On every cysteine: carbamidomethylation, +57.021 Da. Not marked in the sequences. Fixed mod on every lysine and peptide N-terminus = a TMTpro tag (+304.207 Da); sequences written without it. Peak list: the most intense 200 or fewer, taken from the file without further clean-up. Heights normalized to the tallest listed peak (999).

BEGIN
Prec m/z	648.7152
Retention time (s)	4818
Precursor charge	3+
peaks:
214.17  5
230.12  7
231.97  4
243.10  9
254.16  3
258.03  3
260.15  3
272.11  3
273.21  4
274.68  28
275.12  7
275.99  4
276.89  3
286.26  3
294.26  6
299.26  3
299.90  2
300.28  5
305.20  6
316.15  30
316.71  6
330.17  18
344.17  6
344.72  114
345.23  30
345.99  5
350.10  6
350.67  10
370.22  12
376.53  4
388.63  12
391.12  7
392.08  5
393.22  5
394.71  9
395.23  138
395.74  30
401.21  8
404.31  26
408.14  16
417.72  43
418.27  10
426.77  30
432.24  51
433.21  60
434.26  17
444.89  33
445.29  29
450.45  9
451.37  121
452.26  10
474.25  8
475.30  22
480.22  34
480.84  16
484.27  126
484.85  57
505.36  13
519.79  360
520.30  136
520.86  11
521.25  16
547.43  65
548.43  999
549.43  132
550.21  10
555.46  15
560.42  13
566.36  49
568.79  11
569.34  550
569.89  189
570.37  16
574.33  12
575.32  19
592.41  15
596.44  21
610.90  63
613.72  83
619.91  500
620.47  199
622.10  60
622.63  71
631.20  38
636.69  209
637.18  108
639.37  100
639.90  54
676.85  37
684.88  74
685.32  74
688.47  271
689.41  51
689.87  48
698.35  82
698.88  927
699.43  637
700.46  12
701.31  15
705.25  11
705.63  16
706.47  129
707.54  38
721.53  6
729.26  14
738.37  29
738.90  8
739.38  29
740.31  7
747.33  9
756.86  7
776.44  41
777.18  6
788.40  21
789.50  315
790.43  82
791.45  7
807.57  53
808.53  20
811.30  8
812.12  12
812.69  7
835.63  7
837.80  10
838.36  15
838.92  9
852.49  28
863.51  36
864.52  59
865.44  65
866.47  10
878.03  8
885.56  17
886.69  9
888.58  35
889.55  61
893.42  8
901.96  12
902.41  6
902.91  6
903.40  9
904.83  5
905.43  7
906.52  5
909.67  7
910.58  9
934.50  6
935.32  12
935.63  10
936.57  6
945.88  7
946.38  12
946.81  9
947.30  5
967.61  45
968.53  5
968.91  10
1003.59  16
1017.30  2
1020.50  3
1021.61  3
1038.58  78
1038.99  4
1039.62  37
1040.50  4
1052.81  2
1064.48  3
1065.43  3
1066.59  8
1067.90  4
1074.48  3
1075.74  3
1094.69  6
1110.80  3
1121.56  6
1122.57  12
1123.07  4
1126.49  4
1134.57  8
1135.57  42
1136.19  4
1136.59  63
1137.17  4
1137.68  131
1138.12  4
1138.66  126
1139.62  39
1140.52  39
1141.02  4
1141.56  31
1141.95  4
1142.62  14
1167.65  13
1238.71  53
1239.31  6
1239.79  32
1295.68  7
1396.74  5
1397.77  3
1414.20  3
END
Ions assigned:
mz,ion
451.37,y1
548.43,y2
706.47,y4
807.57,y5
404.31,y5²⁺
852.49,b5
967.61,b6
484.27,b6²⁺
1038.58,b7
519.79,b7²⁺
1137.68,b8
569.34,b8²⁺
1238.71,b9
619.91,b9²⁺
698.88,b11²⁺
688.47,y4-H2O
789.50,y5-H2O
639.37,b10-H2O²⁺
452.26,y1+i
549.43,y2+i
707.54,y4+i
790.43,y5-H2O+i
808.53,y5+i
968.53,b6+i
What it could be: {"GLYTLDAVTGTPK": 0.99}
Modified residues: only the fixed ones | Elemental formula: C76[13C]14H148N16[15N]4O26 | Theoretical neutral mass: 1943.1225 Da | Precursor mass error: +0.7 ppm | Bond coverage: 7 of 12 | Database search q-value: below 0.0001 | From protein: Serine/threonine-protein kinase AfsK (KY5_3525c, A0A291QAN7) | Organism: Streptomyces formicae | Observed mass: 1943.124 Da

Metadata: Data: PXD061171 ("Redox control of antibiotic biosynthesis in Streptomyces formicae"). The sample material stems from Streptomyces formicae. Sample details: material: whole-cell biomass; medium: SFM agar; time: 5 days growth. Digestion protease: trypsin. The spectra come from Orbitrap Eclipse, and fragmentation was by CID. Fragments were measured at unit resolution, so match them within 0.5 m/z.